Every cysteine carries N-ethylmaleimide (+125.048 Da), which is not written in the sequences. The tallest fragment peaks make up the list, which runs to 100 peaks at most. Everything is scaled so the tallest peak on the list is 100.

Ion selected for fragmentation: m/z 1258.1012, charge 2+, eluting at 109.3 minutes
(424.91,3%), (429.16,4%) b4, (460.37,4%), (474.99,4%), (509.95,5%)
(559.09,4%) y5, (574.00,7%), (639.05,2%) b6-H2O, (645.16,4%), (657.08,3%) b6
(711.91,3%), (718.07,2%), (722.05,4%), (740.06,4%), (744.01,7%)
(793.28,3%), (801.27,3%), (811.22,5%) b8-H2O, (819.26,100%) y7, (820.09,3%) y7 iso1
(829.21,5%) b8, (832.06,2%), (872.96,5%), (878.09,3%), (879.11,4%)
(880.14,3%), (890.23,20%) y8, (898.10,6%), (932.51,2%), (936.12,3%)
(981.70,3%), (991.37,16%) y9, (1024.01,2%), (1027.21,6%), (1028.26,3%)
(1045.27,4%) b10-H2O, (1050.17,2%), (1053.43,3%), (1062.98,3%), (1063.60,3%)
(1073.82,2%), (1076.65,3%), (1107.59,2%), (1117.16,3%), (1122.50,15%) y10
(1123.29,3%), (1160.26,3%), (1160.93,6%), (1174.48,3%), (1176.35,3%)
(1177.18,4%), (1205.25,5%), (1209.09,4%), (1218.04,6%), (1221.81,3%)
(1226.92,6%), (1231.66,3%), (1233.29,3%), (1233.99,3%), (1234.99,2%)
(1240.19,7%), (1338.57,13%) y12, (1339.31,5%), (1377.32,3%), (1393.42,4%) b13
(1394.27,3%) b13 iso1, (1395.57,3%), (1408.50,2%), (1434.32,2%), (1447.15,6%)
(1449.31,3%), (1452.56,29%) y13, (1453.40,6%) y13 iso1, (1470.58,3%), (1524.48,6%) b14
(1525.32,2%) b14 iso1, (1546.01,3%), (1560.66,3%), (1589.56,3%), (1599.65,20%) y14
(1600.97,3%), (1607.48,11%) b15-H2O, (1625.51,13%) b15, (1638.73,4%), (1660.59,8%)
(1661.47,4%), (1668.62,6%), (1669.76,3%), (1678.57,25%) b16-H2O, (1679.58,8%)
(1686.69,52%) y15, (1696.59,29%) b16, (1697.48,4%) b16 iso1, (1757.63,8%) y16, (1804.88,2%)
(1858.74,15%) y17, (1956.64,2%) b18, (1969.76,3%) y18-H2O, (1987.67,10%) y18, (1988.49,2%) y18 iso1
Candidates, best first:
- EGLEVETASFNSEMTAPYVDVVK - near certain
Modifications: none | Matched intensity: 63% | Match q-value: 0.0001 | Residues the ladder does not order: E1-E4, S12-E13, P17-Y18, V19-K23

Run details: The peptides come from proteins digested with trypsin. Instrument and fragmentation method: Orbitrap Fusion Lumos, CID. Fragment m/z values are accurate only to about 0.5.